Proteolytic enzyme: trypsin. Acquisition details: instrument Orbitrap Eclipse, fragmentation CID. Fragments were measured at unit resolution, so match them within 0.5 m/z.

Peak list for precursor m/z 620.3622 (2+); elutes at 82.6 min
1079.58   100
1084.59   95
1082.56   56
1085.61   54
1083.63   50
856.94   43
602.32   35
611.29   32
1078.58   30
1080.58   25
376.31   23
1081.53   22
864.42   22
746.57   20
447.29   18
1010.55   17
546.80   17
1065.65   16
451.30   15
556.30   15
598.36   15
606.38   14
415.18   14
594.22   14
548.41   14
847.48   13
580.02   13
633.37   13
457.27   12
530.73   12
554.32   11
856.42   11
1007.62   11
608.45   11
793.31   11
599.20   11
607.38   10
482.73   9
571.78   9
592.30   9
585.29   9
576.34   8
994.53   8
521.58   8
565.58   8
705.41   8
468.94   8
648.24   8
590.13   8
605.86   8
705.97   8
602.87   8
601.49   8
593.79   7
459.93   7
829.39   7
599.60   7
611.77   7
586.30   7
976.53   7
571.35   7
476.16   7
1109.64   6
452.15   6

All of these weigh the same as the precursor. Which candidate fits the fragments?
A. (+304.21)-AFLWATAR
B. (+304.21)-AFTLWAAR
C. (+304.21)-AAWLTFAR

Option: C; peptide: (+304.21)-AAWLTFAR. b and y ions matched to peaks: 4 for A, 4 for B and 10 for C.

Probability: 0.99
Annotated peaks:
611.29 prec-H2O^2+
376.31 b1
864.42 y7
746.57 b4
447.29 b2
1065.65 b7
847.48 b5 or y7-NH3
633.37 b3
607.38 y5
994.53 b6
829.39 b5-H2O
976.53 b6-H2O
476.16 y4-H2O